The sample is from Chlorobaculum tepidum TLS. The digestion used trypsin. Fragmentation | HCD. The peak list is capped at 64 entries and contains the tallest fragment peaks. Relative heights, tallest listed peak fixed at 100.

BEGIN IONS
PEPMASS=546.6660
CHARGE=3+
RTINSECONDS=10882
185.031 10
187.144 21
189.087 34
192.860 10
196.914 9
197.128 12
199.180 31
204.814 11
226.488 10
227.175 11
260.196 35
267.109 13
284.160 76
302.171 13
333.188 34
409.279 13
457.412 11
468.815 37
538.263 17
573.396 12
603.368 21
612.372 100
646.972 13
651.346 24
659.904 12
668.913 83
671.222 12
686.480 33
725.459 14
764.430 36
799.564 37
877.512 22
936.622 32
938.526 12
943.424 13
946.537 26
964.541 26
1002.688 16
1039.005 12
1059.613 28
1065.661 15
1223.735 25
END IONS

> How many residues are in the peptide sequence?
It contains 15 residues.

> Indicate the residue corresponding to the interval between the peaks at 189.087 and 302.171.
A difference of 113.084 is observed; it matches leucine or isoleucine (L/I), residue mass 113.084.

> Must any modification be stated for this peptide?
Nope.

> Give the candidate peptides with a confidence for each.
STIIGTEHLLLSILK
Confidence: almost certain
Next best: n/a

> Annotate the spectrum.
187.14 y3(2+); 189.09 b2; 199.18 II-28 internal; 227.18 II internal; 260.20 y2; 267.11 EH internal; 284.16 b3-18; 302.17 b3; 468.82 y8(2+); 573.40 y5; 603.37 y11-18(2+); 612.37 y11(2+); 659.90 y12-18(2+); 668.91 y12(2+); 686.48 y6; 725.46 y13(2+); 799.56 y7; 936.62 y8; 1065.66 y9; 1223.74 y11